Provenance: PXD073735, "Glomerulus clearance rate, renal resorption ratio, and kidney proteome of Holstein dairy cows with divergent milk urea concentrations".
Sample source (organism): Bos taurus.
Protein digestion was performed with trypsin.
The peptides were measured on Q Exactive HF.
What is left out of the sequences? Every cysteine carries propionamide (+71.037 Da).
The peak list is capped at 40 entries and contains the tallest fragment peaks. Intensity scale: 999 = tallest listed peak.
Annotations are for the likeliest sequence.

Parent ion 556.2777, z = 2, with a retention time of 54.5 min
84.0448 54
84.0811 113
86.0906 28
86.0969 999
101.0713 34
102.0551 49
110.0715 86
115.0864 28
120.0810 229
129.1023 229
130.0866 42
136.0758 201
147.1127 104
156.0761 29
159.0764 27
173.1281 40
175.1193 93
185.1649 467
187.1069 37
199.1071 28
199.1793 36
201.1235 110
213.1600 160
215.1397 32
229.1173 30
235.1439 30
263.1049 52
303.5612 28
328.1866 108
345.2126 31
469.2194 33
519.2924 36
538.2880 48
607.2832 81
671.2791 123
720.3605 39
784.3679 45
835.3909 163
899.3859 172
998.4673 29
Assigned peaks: 175.12 y1 +R; 469.22 y3 +M[Oxidation]F; 671.28 y5 +SD; 784.37 y6 +I; 899.39 y7 +D; 998.47 y8 +V; 213.16 b2 +IV; 328.19 b3 +D; 607.28 y5-CH4SO; 835.39 y7-CH4SO; 185.16 a2; 173.13 int IS-CO; 201.12 int IS; 229.12 int DI; 86.10 imm. L/I; 120.08 imm. F
Top hit: IVDISDM[Oxidation]FR
Reliability: 0.99
PTMs: oxidation on M7 | Monoisotopic mass: 1110.5379 Da | Precursor mass error: +2.6 ppm | Share of listed intensity explained: 67% | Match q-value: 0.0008 | Protein match: Aspartate--tRNA ligase, mitochondrial (DARS2, A6QPU5) | Species: Bos taurus